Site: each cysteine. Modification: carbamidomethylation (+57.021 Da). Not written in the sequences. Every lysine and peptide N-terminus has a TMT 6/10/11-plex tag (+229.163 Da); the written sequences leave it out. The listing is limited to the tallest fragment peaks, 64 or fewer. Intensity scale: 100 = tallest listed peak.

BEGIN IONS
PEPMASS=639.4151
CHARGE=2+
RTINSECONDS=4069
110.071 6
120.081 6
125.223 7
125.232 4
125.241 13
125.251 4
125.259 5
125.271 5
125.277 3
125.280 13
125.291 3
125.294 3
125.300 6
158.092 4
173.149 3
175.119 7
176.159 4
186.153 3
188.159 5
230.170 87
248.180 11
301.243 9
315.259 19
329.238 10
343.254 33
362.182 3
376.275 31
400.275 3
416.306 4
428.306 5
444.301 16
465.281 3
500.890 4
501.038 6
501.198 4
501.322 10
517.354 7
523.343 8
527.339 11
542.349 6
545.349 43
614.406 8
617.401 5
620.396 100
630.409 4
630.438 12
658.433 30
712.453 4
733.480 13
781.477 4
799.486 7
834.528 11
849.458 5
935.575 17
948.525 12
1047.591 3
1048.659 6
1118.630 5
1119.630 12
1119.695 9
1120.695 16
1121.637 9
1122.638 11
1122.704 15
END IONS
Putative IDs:
- LTTLPFK [confident, 99%]
PTMs: only the fixed ones
Chemical formula: C56[13C]8H106N10[15N]2O14
Precursor mass error: -0.3 ppm
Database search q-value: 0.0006
Species: Gadus morhua
Order not fixed by the main ion series: none
Peak identities: 120.081 [imm(F)], 230.170 [whole tag], 315.259 [a1], 343.254 [b1], 376.275 [y1], 416.306 [a2], 444.301 [b2], 517.354 [a3], 523.343 [y2], 527.339 [b3-H2O], 545.349 [b3], 620.396 [y3], 630.409 [prec-H2O^2+], 630.438 [a4], 658.433 [b4], 733.480 [y4], 834.528 [y5], 935.575 [y6]
Looks chimeric with: VVNVASVFGR, charge 2, m/z 638.88; its peaks: 175.119 [y1], 428.306 [b2], 542.349 [b3], 712.453 [b5], 799.486 [b6], 849.458 [y8], 948.525 [y9]

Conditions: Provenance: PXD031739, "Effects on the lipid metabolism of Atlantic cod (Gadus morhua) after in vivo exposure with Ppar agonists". Sample origin: Gadus morhua. Conditions of this sample: material: liver. The digestion used trypsin. These are HCD spectra acquired on Q Exactive.